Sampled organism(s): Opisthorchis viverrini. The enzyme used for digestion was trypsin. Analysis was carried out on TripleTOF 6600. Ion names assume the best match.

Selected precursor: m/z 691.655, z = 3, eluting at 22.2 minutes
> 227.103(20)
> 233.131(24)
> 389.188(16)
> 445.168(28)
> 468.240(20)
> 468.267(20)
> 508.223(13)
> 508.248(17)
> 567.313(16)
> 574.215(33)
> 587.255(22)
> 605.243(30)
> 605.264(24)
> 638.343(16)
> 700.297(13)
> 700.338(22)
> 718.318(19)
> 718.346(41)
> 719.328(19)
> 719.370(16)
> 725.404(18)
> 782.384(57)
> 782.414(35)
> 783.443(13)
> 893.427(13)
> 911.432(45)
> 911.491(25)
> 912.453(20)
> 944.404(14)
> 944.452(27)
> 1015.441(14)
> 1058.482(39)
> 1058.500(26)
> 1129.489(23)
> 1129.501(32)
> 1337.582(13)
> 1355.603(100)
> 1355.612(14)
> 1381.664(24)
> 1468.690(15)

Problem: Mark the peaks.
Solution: 227.10 internal-PE, 233.13 a2, 389.19 b3, 468.24 y4, 567.31 y5, 574.22 internal-PEAM[Oxidation]E, 587.26 b5-H2O, 605.26 b5, 638.34 y6, 700.34 b6-H2O, 718.35 b6, 782.41 y8, 893.43 y9-H2O, 911.43 y9, 944.45 b8, 1058.48 y10, 1129.50 y11, 1337.58 y13-H2O, 1355.61 y13, 1468.69 y14

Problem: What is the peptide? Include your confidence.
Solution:
1) M[Oxidation]IQSELPEAM[Oxidation]EGSAVSYAK	near certain

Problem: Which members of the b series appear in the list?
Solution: b3, b5, b6 and b8.